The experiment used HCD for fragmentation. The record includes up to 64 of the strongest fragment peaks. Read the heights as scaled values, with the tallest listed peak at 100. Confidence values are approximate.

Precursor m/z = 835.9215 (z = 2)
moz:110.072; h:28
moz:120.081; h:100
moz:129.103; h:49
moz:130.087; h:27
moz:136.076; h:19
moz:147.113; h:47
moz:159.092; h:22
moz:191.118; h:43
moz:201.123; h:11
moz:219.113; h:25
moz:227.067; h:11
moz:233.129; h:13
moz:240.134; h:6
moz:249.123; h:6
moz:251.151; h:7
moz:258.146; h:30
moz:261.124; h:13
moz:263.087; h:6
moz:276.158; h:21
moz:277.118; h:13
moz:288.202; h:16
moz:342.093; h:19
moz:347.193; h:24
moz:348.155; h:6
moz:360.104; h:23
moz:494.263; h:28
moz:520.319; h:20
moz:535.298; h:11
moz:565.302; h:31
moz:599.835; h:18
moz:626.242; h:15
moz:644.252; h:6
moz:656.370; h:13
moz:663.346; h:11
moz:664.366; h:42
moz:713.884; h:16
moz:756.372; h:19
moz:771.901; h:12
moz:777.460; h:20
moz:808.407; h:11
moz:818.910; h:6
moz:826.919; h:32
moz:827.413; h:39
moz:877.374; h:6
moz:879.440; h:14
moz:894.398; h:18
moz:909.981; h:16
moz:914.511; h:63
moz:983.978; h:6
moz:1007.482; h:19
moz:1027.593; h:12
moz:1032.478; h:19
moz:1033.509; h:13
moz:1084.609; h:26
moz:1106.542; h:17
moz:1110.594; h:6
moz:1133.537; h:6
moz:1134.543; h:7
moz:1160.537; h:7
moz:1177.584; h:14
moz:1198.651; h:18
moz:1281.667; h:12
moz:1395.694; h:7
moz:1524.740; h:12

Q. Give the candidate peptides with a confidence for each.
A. EDDLNGIHIVAFAEK (fairly high, 90%)

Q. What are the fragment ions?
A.
110.072,imm. H
120.081,imm. F
129.103,y1-18
130.087,y1-17
147.113,y1
191.118,int(AF-28)
219.113,int(AF)
227.067,b2-18
251.151,int(IH)
258.146,y2-18
276.158,y2
342.093,b3-18
347.193,y3
348.155,int(FAE)
360.104,b3
494.263,y4
565.302,y5
599.835,y11^2+
626.242,b6-18
644.252,b6
656.370,y12^2+
664.366,y6
713.884,y13^2+
777.460,y7
826.919,p-18^2+
827.413,p-17^2+
877.374,b8-17
894.398,b8
914.511,y8
1007.482,b9
1027.593,y9
1084.609,y10
1106.542,b10
1177.584,b11
1198.651,y11
1395.694,b13
1524.740,b14